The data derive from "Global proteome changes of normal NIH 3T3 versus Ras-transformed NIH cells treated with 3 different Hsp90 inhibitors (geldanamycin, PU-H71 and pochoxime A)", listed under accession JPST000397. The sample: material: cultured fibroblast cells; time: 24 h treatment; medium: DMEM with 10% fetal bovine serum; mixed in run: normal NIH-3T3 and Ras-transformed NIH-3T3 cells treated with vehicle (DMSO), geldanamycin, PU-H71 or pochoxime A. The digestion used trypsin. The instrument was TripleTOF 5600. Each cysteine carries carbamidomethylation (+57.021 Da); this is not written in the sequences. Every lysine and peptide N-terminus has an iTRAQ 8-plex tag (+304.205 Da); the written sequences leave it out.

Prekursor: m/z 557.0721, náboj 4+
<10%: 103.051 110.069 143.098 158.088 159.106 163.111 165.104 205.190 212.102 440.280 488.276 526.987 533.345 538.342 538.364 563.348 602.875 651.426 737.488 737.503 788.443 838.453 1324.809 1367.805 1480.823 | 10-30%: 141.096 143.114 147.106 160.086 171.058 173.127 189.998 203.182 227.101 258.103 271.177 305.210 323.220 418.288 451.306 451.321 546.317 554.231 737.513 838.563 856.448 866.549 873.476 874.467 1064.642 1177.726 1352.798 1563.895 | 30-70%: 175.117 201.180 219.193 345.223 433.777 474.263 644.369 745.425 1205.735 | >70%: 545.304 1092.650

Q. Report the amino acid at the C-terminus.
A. Arginine, i.e. R.

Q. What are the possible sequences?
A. KEPELFQTVAEGLR
P(correct): 99%

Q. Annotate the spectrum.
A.
| m/z | ion |
|---|---|
| 175.117 | y1 |
| 345.223 | y3 |
| 474.263 | y4 |
| 545.304 | y5 |
| 644.369 | y6 |
| 745.425 | y7 |
| 873.476 | y8 |
| 737.513 | b1 |
| 866.549 | b2 |
| 433.777 | b2++ |
| 1092.650 | b4 |
| 1205.735 | b5 |
| 1352.798 | b6 |
| 271.177 | y2-NH3 |
| 856.448 | y8-NH3 |
| 1563.895 | b8-H2O |
| 838.563 | a2 |
| 1324.809 | a6 |
| 227.101 | internal EP |
| 305.210 | cleaved tag |

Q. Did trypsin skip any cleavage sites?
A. Number missed: 1, directly after K1.